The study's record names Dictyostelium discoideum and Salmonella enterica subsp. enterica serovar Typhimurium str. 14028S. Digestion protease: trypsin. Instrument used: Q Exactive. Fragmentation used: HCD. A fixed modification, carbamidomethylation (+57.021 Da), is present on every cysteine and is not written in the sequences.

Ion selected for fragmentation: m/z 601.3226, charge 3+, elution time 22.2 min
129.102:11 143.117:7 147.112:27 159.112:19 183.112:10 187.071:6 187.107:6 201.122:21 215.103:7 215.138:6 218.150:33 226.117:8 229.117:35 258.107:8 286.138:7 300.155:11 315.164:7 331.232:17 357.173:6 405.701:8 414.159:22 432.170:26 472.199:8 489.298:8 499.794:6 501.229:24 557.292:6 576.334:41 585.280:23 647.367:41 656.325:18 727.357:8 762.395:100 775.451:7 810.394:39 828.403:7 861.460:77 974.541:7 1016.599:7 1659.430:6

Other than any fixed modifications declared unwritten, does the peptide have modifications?
Modifications to report: none.

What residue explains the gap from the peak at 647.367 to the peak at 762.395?
The residue matching the gap of 115.028 is aspartate (D), residue mass 115.027.

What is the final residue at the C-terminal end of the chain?
It is lysine (K).

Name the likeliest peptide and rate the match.
LDAEGVAATIVDASSAIAK
Reliability: 99%
Lower-ranked matches: none in contention

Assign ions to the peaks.
y1-H2O 129.10
y1 147.11
internal DA 187.07
internal VD-CO 187.11
a2 201.12
internal VD 215.10
internal TI 215.14
y2 218.15
b2 229.12
internal AEG 258.11
internal EGV 286.14
b3 300.16
y3 331.23
internal AEGV 357.17
y5 489.30
a6 557.29
y6 576.33
b6 585.28
y7 647.37
b7 656.33
b8 727.36
y8 762.40
b9-H2O 810.39
b9 828.40
y9 861.46
y10 974.54

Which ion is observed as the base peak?
It is y8 at m/z 762.395: the last 8 residues (DASSAIAK), charge 1+.

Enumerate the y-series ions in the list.
y1, y2, y3, y5, y6, y7, y8, y9 and y10.